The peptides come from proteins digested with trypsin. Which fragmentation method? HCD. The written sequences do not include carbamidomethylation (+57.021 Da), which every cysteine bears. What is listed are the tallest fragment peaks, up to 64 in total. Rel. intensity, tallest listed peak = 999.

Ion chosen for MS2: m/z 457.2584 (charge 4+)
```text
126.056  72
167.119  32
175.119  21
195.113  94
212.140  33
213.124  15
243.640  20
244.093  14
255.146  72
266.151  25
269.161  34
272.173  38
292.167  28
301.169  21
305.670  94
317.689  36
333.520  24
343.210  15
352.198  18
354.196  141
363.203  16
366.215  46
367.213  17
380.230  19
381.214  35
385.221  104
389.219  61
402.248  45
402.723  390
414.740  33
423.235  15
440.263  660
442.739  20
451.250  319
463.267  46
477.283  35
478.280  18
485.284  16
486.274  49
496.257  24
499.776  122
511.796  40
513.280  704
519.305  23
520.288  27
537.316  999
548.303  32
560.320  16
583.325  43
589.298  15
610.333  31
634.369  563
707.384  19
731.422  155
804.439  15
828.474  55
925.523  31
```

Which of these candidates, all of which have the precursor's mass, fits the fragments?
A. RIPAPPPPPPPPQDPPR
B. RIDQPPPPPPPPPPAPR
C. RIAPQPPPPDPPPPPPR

Result: B, RIDQPPPPPPPPPPAPR. Matched b and y ions per candidate: 2 for A, 27 for B and 2 for C.

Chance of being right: 99%
Annotated peaks:
mz,ion
167.119,int(PP-CO)
175.119,y1
195.113,int(PP)
244.093,int(DQ)
255.146,y2-NH3
266.151,int(PPA)
269.161,y5++
272.173,y2
292.167,int(PPP)
305.670,b5++
317.689,y6++
343.210,y3
354.196,b6++
363.203,int(PPPA)
366.215,y7++
367.213,b3-H2O
385.221,b3
389.219,int(PPPP)
402.723,b7++
414.740,y8++
423.235,y4-NH3
440.263,y4
442.739,b8-NH3++
451.250,b8++
463.267,y9++
485.284,a4
486.274,int(PPPPP)
496.257,b4-NH3
499.776,b9++
511.796,y10++
513.280,b4
520.288,y5-NH3
537.316,y5
548.303,b10++
560.320,y11++
583.325,int(PPPPPP)
610.333,b5
634.369,y6
707.384,b6
731.422,y7
804.439,b7
828.474,y8
925.523,y9